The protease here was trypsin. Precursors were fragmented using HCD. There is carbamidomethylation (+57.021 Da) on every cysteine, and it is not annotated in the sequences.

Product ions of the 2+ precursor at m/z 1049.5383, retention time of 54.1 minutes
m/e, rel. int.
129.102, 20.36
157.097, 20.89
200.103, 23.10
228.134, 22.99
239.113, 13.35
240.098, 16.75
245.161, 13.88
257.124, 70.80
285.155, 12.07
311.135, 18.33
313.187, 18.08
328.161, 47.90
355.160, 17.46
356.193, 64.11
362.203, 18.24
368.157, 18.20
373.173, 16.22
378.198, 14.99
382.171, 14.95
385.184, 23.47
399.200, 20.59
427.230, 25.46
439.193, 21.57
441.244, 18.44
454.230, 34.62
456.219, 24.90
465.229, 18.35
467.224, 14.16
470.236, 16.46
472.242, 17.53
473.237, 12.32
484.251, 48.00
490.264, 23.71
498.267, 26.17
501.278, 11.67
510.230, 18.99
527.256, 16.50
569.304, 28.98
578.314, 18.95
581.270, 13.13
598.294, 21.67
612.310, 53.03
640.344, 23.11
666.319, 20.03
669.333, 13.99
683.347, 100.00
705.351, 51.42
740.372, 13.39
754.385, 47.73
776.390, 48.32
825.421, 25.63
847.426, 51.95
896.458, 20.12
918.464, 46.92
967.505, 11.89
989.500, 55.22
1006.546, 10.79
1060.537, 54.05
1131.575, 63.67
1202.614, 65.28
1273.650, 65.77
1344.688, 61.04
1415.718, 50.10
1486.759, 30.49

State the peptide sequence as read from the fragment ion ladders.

The neutral mass is 2097.062 Da for the 2+ precursor at m/z 1049.5383.

y series, reading in from the C-terminus, initial value water plus a proton (19.018):
y ion 362.203: +343.185 = a gap, left open
y ion 490.264: +128.061 = Q
y ion 705.351: +215.087 = possibly N + T, or Q + S
y ion 776.390: +71.039 = A
y ion 847.426: +71.036 = A
y ion 918.464: +71.038 = A
y ion 989.500: +71.036 = A
y ion 1060.537: +71.037 = A
y ion 1131.575: +71.038 = A
y ion 1202.614: +71.039 = A
y ion 1273.650: +71.036 = A
y ion 1344.688: +71.038 = A
y ion 1415.718: +71.030 = A
y ion 1486.759: +71.041 = A
Taking the last y ion from MH+ leaves 611.31 = a gap, left open

The b ions, taken from the N-terminus, build up from a proton (1.007):
b ion 157.097: +156.090 = possibly R, or G + V
b ion 228.134: +71.037 = A
b ion 356.193: +128.059 = Q
b ion 484.251: +128.058 = Q
b ion 612.310: +128.059 = Q
b ion 683.347: +71.037 = A
b ion 754.385: +71.038 = A
b ion 825.421: +71.036 = A
b ion 896.458: +71.037 = A
b ion 967.505: +71.047 = A

Putting the steps together: [156.090]AQQQAAAAAAAAAAA[215.087]Q[343.185]. This is not a full sequence.

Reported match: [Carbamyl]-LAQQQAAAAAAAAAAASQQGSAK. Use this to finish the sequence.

156.090: [Carbamyl]-L, 156.090 by calculation
215.087: SQ, 215.091 by calculation
343.185: GSAK, 343.186 by calculation
Its calculated mass is 2097.056 Da, and the precursor gives 2097.062.

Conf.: confident
Fragment matches: 129.102 = a1, 157.097 = b1, 200.103 = int. AQ, 228.134 = b2, 257.124 = int. QQ, 285.155 = int. AAAA, 328.161 = int. AQQ, 356.193 = b3, 362.203 = y4, 385.184 = int. QQQ, 399.200 = int. QQAA, 456.219 = int. AQQQ, 467.224 = b4-NH3, 473.237 = y5-NH3, 484.251 = b4, 490.264 = y5, 612.310 = b5, 666.319 = b6-NH3, 683.347 = b6, 705.351 = y7, 754.385 = b7, 776.390 = y8, 825.421 = b8, 847.426 = y9, 896.458 = b9, 918.464 = y10, 967.505 = b10, 989.500 = y11, 1060.537 = y12, 1131.575 = y13, 1202.614 = y14, 1273.650 = y15, 1344.688 = y16, 1415.718 = y17, 1486.759 = y18